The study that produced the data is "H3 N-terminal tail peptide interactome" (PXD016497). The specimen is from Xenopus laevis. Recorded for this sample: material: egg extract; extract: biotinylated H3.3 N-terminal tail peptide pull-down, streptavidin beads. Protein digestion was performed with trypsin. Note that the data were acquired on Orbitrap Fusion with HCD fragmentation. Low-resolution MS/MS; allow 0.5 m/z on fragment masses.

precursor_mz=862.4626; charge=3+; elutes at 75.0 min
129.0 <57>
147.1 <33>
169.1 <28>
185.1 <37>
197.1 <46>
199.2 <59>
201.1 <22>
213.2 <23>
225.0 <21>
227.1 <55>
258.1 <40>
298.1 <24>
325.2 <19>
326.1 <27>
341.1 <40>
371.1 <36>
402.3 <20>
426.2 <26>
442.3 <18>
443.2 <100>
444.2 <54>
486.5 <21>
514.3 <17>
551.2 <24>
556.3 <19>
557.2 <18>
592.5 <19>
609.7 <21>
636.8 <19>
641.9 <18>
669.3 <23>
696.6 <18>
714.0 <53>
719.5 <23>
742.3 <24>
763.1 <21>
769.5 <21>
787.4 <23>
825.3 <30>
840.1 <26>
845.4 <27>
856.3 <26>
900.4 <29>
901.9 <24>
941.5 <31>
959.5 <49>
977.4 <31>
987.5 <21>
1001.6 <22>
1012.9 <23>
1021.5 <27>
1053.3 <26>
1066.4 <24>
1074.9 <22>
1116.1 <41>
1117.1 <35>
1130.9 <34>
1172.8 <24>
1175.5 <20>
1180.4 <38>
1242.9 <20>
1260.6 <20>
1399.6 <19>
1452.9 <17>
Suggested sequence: LLVEMEKSLEKGESIDDLIPAQK
Est. probability: 0.90
Other candidates: n/a
Calculated mass: 2584.3670 Da | Precursor error: -0.4 ppm | Share of listed intensity explained: 36% | Bond coverage: 10 of 22 | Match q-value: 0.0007
Marked peaks: [(147.1, "y1 +K"), (443.2, "y4 +PAQ"), (556.3, "y5 +I"), (669.3, "y6 +L"), (1066.4, "y19 2+"), (1130.9, "y20 2+ +E"), (1180.4, "y21 2+ +V"), (227.1, "b2 +LL"), (326.1, "b3 +V"), (1172.8, "b10"), (787.4, "b14 2+"), (901.9, "b16 2+ +ID"), (959.5, "b17 2+ +D"), (129.0, "y1-H2O"), (426.2, "y4-NH3"), (763.1, "y14-H2O 2+"), (641.9, "b11-H2O 2+"), (199.2, "a2"), (298.1, "a3")]